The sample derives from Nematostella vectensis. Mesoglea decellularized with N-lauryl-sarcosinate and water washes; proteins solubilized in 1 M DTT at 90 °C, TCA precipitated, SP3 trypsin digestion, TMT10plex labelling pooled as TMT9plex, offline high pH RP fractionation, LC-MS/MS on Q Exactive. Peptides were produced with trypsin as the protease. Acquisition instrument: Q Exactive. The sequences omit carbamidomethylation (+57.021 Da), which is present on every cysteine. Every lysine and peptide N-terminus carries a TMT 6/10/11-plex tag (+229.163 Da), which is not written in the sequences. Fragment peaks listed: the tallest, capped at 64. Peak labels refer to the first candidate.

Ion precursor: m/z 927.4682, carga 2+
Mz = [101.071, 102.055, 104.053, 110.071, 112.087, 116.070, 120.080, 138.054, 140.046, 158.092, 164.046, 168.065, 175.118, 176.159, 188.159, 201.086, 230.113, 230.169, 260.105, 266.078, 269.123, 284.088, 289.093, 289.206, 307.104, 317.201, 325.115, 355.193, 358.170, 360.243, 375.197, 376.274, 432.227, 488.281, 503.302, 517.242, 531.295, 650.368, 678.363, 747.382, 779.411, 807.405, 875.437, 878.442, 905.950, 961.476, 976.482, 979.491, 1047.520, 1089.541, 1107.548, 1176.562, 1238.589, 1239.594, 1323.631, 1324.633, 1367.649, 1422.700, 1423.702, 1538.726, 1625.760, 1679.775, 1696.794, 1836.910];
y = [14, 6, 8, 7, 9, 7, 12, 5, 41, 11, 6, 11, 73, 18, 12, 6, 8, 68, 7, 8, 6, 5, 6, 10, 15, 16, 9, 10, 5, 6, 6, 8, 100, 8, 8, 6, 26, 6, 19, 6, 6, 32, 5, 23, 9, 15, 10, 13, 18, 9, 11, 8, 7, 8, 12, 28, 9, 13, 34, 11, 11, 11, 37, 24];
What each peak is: y1 175.118, y3 375.197, y4 488.281, y6 747.382, y7 875.437, y8 976.482, y9 1047.520, y10 1176.562, y11 1323.631, y12 1422.700, b1 317.201, b2 432.227, b3 531.295, b4 678.363, b5 807.405, b6 878.442, b7 979.491, b8 1107.548, b9 1238.589, y1-NH3 158.092, y3-NH3 358.170, b7-H2O 961.476, b8-H2O 1089.541, a1 289.206, a3 503.302, a4 650.368, a5 779.411, internal EA 201.086, internal TQ 230.113, internal QM 260.105, imm. Q 101.071, imm. E 102.055, imm. M 104.053, imm. R-NH3 112.087, imm. F 120.080, tag ion 230.169, b9 M+1 1239.594
Best candidate: SDVFEATQMQLAER (very strong, 99%)
Modifications: only the fixed ones | Chemical formula: C76[13C]4H129N20[15N]O27S | Backbone bonds with an ion: 12 of 13 | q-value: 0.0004 | From protein: Pentatricopeptide repeat-containing protein (NEMVEDRAFT_v1g245296, A7SHF8) | Location: 233-246 | Taxon: Nematostella vectensis | Order taken from the database: A12-E13